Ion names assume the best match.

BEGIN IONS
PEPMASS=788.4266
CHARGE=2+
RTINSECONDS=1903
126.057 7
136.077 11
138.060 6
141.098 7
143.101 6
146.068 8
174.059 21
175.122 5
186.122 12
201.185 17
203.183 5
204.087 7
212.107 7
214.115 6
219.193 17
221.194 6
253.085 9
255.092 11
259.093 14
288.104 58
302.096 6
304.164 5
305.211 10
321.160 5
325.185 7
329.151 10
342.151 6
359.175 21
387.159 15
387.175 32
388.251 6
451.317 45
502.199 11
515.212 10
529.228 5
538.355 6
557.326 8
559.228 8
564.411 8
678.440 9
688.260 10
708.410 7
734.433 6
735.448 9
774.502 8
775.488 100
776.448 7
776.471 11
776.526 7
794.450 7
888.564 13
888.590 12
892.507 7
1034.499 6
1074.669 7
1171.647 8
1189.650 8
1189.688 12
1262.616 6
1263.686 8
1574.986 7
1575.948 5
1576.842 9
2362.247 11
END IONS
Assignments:
  174.06 b1
  212.11 internal-PN
  288.10 b2
  329.15 internal-NVD
  359.18 a3
  387.18 b3
  451.32 y1
  502.20 b4
  559.23 b5
  564.41 y2
  678.44 y3
  688.26 b6
  775.49 y4
  888.59 y5
  1074.67 y7
  1171.65 y8-H2O
  1189.69 y8
Top candidate: [+42.0106]-MNVDGELPNIK[+304.2054]
ID confidence: 0.99
Mods: acetylation on the N-terminus and an iTRAQ 8-plex tag on K11
Formula: C61[13C]7H114N17[15N]O22S
Calculated mass: 1574.8281 Da
Explained intensity: 49%
Cleavages seen: 10 of 10
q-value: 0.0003

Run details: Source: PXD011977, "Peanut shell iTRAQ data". The sample under study is from Arachis hypogaea. Peptides were generated by digestion with trypsin. For these measurements the instrument was TripleTOF 5600.